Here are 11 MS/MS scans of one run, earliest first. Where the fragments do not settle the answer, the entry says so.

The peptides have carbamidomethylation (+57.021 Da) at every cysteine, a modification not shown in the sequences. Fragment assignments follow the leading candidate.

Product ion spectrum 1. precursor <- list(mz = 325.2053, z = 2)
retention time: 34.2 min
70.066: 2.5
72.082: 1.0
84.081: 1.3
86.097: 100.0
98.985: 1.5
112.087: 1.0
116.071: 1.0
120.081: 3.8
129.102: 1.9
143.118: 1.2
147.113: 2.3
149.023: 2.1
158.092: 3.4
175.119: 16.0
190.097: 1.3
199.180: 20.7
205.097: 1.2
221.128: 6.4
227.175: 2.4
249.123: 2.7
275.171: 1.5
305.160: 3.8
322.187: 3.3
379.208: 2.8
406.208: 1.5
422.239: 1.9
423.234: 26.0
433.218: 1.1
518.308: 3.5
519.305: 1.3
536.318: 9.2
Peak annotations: none
Ranked matches: no peptide assigned

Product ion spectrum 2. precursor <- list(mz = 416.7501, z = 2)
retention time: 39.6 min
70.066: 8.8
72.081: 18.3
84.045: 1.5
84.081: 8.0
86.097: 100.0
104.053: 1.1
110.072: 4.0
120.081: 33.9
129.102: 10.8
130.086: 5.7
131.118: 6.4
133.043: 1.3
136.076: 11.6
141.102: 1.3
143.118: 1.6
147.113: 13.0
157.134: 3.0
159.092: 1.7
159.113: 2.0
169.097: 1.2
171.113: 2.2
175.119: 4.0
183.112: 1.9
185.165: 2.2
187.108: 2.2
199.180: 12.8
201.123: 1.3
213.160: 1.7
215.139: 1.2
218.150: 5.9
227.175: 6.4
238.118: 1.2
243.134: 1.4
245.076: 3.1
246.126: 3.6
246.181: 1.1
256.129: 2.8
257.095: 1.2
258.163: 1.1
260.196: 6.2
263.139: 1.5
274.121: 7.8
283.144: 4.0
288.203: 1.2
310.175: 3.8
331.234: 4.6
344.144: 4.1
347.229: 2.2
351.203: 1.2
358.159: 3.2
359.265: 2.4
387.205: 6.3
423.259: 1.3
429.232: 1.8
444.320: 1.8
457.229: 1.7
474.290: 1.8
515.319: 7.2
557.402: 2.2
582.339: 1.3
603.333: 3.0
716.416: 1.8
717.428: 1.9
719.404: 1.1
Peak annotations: none
Ranked matches: no confident match

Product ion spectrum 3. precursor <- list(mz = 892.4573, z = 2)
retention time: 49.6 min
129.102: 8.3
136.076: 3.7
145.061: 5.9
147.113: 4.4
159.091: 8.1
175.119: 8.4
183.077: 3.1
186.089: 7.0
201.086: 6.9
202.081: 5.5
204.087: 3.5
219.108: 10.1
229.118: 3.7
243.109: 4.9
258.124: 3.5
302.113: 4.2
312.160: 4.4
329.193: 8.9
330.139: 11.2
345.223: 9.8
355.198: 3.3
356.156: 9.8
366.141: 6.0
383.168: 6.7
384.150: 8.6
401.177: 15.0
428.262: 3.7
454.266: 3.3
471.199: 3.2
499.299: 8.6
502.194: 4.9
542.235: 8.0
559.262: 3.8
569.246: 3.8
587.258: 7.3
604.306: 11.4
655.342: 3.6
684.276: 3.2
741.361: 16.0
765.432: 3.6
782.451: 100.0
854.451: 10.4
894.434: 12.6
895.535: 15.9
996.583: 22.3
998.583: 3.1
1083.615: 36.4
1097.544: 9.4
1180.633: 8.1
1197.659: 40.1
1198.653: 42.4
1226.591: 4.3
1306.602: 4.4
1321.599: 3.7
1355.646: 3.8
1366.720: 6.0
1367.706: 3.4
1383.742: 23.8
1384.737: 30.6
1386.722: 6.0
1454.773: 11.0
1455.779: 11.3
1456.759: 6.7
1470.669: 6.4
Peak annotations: none
Ranked matches: not identified

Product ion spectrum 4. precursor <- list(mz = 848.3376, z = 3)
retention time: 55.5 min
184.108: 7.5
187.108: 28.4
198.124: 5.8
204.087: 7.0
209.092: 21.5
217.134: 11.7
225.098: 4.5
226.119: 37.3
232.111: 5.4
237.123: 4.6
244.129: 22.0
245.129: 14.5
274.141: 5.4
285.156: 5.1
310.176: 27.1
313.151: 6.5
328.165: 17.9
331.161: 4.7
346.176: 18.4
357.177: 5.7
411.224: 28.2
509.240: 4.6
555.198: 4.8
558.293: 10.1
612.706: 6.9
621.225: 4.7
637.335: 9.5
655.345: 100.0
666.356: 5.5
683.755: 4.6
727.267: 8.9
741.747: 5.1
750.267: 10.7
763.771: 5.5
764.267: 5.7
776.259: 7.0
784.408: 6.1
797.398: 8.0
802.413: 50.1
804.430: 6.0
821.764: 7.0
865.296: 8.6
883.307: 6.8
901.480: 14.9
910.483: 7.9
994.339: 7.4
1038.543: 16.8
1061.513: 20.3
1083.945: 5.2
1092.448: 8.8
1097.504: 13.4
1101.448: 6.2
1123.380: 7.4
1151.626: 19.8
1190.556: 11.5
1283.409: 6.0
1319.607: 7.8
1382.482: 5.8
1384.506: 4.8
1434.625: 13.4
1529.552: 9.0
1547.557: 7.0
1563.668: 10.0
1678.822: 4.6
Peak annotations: none
Ranked matches: none found

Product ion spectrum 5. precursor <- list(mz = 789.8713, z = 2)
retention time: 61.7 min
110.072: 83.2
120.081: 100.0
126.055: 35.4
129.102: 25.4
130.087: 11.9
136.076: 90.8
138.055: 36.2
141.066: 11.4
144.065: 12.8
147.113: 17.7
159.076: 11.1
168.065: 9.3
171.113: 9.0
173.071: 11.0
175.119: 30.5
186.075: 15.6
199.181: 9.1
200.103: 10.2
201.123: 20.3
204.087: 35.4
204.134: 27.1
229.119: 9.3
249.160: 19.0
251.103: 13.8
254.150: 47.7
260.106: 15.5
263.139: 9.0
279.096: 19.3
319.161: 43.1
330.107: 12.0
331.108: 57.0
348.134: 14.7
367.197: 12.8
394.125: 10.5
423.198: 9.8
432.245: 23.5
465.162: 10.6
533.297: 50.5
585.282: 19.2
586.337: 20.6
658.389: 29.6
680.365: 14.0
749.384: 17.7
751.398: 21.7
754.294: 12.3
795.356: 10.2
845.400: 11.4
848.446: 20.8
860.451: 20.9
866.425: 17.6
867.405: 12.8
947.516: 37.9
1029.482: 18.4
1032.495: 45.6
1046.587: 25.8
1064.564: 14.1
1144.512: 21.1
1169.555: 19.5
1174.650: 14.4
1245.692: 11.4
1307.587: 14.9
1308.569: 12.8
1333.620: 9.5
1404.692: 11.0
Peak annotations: none
Ranked matches: not identified

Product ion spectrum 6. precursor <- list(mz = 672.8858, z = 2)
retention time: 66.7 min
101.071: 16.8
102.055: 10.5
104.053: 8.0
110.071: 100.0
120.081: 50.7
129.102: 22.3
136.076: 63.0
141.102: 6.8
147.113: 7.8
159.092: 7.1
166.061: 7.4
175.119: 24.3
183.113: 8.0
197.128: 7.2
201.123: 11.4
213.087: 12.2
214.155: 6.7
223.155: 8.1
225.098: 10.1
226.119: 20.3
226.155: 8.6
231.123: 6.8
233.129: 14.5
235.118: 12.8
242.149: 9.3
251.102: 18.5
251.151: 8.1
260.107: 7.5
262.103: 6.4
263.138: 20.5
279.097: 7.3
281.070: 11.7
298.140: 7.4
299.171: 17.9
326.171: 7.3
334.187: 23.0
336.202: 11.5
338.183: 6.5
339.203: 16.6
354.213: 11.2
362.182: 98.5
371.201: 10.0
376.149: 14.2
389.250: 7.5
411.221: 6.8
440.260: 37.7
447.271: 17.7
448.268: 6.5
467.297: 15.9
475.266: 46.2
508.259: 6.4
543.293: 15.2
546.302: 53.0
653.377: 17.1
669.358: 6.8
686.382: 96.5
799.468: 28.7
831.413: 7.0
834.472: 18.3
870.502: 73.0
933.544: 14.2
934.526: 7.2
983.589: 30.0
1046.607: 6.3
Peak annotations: none
Ranked matches: unassigned

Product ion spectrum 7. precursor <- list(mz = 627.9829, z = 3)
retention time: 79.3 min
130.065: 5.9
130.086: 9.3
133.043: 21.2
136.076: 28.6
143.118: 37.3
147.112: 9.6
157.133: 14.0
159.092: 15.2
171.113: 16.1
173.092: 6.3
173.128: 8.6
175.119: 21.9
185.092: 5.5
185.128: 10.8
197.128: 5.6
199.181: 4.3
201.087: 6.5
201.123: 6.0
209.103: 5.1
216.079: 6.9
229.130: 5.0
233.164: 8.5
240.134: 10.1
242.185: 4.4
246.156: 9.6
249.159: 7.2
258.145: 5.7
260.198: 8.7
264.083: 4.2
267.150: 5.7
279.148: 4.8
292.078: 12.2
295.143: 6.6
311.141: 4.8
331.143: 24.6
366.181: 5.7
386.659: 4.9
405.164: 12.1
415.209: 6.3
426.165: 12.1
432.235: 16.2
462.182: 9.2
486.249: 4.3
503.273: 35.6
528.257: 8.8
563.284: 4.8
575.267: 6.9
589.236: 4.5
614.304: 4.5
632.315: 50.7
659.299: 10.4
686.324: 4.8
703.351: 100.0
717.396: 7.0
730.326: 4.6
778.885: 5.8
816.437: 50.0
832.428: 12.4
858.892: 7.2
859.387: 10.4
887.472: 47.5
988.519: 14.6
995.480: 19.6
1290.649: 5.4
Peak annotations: none
Ranked matches: unknown

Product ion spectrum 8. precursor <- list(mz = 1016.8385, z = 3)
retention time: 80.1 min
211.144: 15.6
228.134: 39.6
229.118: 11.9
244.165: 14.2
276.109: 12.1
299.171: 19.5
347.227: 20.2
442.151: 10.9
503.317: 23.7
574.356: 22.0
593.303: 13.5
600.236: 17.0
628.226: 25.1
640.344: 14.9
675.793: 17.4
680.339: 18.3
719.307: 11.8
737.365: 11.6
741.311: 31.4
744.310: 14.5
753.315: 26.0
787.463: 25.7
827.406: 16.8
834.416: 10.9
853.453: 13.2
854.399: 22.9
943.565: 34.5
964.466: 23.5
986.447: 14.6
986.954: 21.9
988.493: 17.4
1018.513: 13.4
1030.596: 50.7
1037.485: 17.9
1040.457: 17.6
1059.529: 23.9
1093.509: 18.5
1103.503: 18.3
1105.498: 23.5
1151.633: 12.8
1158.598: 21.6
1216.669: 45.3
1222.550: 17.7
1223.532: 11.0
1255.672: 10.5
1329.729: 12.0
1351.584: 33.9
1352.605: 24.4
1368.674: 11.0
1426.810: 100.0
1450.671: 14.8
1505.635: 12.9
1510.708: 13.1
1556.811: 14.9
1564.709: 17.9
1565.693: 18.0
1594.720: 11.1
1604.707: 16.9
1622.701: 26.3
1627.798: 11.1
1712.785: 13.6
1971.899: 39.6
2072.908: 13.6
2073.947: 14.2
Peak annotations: none
Ranked matches: none found
Part of the spectrum fits: NLASDDSYITPYFNVEEEHFSTYGPR (3+), giving 228.134: b2, 299.171: b3, 593.303: y5, 680.339: y6, 827.406: y7, 964.466: y8, 1093.509: y9, 1222.550: y10, 1351.584: y11, 1564.709: y13, 1971.899: y16

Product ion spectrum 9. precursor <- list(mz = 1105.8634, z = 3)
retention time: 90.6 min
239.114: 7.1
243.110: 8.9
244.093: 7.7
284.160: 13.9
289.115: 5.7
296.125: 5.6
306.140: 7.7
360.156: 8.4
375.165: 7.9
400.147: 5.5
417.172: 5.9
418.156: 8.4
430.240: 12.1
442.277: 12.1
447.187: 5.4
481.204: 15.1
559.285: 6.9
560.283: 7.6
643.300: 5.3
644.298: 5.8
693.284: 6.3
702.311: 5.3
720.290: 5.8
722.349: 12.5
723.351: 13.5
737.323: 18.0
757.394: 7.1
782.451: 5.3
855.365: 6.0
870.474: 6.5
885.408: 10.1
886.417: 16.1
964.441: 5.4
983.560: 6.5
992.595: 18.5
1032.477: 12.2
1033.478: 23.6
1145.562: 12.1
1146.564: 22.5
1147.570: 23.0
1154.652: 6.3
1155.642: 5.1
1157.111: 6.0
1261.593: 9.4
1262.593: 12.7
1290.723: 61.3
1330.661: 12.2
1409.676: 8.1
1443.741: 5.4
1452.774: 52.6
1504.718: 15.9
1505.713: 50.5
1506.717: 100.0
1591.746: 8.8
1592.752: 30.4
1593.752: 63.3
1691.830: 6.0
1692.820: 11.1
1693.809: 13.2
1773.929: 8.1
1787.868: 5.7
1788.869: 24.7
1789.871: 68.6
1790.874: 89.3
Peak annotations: none
Ranked matches: unknown

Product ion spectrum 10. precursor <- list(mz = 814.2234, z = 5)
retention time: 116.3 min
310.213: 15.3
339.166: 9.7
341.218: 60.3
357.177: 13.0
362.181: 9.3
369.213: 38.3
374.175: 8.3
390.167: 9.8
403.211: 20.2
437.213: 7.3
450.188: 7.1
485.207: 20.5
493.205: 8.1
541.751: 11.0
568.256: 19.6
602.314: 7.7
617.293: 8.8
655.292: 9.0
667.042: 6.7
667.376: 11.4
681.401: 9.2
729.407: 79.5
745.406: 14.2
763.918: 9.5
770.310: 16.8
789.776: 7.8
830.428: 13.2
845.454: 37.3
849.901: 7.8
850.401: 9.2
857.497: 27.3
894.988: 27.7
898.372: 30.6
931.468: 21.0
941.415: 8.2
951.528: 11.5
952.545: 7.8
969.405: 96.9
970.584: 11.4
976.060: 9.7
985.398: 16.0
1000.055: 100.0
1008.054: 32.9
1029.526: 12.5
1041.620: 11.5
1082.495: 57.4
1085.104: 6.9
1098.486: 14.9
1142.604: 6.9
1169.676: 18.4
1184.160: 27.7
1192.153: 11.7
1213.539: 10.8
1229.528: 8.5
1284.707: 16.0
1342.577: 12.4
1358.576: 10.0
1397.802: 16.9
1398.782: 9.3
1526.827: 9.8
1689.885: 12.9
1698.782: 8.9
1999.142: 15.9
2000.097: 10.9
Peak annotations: none
Ranked matches: not identified

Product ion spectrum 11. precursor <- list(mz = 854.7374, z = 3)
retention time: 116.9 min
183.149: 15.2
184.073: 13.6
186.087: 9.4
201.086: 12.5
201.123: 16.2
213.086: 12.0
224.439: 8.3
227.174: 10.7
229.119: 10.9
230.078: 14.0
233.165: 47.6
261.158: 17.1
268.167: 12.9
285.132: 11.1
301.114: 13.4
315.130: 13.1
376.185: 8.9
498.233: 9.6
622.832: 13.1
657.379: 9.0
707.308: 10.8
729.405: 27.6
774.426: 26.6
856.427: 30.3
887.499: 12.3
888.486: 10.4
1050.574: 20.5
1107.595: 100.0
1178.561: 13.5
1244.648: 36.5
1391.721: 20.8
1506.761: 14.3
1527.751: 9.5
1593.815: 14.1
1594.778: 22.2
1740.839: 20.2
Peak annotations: none
Ranked matches: no peptide assigned

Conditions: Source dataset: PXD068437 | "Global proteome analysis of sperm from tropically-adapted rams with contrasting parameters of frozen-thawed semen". Sampled organism(s): Ovis aries. Label-free shotgun proteomics of sperm from tropically adapted hair rams classified as high or low semen freezability based on the loss of post-thaw motility. Each ram contributed two pooled sperm samples, from odd- and even-numbered collection days, each run in technical duplicate. The aim was to find proteins linked to sperm cryotolerance. Sample details: strain: hair sheep. For digestion, trypsin was used. Measurements were performed with Q Exactive Plus as the instrument.